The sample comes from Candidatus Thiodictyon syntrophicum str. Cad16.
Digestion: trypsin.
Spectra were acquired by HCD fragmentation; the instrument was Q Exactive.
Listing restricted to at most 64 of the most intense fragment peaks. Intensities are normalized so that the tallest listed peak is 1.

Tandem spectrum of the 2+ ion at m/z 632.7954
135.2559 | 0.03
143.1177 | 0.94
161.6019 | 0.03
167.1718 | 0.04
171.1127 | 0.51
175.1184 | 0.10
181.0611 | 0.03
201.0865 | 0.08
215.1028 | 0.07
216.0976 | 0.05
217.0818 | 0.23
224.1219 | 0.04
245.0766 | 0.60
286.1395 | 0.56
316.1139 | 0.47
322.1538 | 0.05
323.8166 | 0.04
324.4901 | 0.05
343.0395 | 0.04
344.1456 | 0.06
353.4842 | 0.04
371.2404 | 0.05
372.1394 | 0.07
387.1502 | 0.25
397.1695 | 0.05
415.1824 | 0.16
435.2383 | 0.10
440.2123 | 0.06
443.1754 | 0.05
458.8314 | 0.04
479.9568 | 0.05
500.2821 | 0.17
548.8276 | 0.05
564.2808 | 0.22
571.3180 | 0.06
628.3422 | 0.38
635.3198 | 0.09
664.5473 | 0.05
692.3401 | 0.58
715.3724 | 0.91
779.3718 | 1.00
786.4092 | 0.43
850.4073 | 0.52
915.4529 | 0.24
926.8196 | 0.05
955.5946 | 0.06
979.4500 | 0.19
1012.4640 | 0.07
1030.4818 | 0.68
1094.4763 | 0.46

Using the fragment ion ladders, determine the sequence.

The precursor ion at m/z 632.7954 carries charge 2+, so its neutral mass is 1263.576 Da.

Starting from water plus a proton (19.018), the y series reads from the C-terminus:
y1 175.1184: +156.1006 = R
y2 322.1538: +147.0354 = M(+15.99)
y3 435.2383: +113.0845 = L/I
y4 564.2808: +129.0425 = E
y5 635.3198: +71.0390 = A
y6 692.3401: +57.0203 = G
y7 779.3718: +87.0317 = S
y8 850.4073: +71.0355 = A
y9 979.4500: +129.0427 = E
y10 1094.4763: +115.0263 = D
Last y ion to MH+: 170.11 = tentatively A + V, or G + L/I, order unknown

b-ion series, N-terminus onward, starting at 1.007 (a proton):
b2 171.1127: +170.1054 = tentatively A + V, or G + L/I, order unknown
b3 286.1395: +115.0268 = D
b4 415.1824: +129.0429 = E

These singly charged ions give only part of the sequence: [170.1054]DEASGAELM[Oxidation]R. L is written for L/I.

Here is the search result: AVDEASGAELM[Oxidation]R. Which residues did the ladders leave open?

- AV: calculated 170.106, observed 170.1054
The whole peptide comes to 1263.577 Da, against 1263.576 measured.

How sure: near certain, 99%
Peak annotations:
143.1177 → a2+
171.1127 → b2+
175.1184 → y1+
201.0865 → EA internal
215.1028 → VD internal
216.0976 → ASG internal
217.0818 → DE-CO internal
245.0766 → DE internal
286.1395 → b3+
316.1139 → DEA internal
322.1538 → y2+
344.1456 → VDE internal
371.2404 → y3-CH4SO+
397.1695 → b4-H2O+
415.1824 → b4+
435.2383 → y3+
500.2821 → y4-CH4SO+
564.2808 → y4+
571.3180 → y5-CH4SO+
628.3422 → y6-CH4SO+
635.3198 → y5+
692.3401 → y6+
715.3724 → y7-CH4SO+
779.3718 → y7+
786.4092 → y8-CH4SO+
850.4073 → y8+
915.4529 → y9-CH4SO+
979.4500 → y9+
1030.4818 → y10-CH4SO+
1094.4763 → y10+